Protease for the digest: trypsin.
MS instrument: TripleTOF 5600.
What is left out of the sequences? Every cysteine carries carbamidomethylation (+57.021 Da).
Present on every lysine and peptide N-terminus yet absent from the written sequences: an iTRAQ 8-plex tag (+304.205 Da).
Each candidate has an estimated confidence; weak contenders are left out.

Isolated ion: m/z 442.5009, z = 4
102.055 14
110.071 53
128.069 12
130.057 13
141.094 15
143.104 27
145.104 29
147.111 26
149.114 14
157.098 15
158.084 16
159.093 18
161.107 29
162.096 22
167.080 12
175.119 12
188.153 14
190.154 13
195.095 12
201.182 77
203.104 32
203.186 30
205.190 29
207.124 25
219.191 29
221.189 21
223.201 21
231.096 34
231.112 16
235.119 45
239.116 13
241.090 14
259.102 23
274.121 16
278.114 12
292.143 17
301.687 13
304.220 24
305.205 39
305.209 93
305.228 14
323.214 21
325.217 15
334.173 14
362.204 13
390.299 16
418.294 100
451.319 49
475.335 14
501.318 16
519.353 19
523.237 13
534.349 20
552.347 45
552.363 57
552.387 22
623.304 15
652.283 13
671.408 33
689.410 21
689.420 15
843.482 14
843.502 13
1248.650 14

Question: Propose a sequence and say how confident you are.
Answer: LTEEFGPHTK (confident)

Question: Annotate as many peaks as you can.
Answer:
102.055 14 immonium E
110.071 53 immonium H
128.069 12 ?
130.057 13 ?
141.094 15 ?
143.104 27 ?
145.104 29 ?
147.111 26 ?
149.114 14 ?
157.098 15 ?
158.084 16 ?
159.093 18 ?
161.107 29 ?
162.096 22 ?
167.080 12 ?
175.119 12 ?
188.153 14 ?
190.154 13 ?
195.095 12 ?
201.182 77 ?
203.104 32 ?
203.186 30 ?
205.190 29 ?
207.124 25 ?
219.191 29 ?
221.189 21 ?
223.201 21 ?
231.096 34 ?
231.112 16 ?
235.119 45 ?
239.116 13 ?
241.090 14 ?
259.102 23 ?
274.121 16 ?
278.114 12 ?
292.143 17 ?
301.687 13 ?
304.220 24 ?
305.205 39 ?
305.209 93 tag ion
305.228 14 ?
323.214 21 ?
325.217 15 ?
334.173 14 ?
362.204 13 ?
390.299 16 a1
418.294 100 b1
451.319 49 y1
475.335 14 ?
501.318 16 ?
519.353 19 b2
523.237 13 ?
534.349 20 y2-H2O
552.347 45 ?
552.363 57 y2
552.387 22 ?
623.304 15 ?
652.283 13 ?
671.408 33 y3-H2O
689.410 21 ?
689.420 15 y3
843.482 14 ?
843.502 13 y5
1248.650 14 y8

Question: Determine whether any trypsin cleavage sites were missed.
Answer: Missed cleavages: none.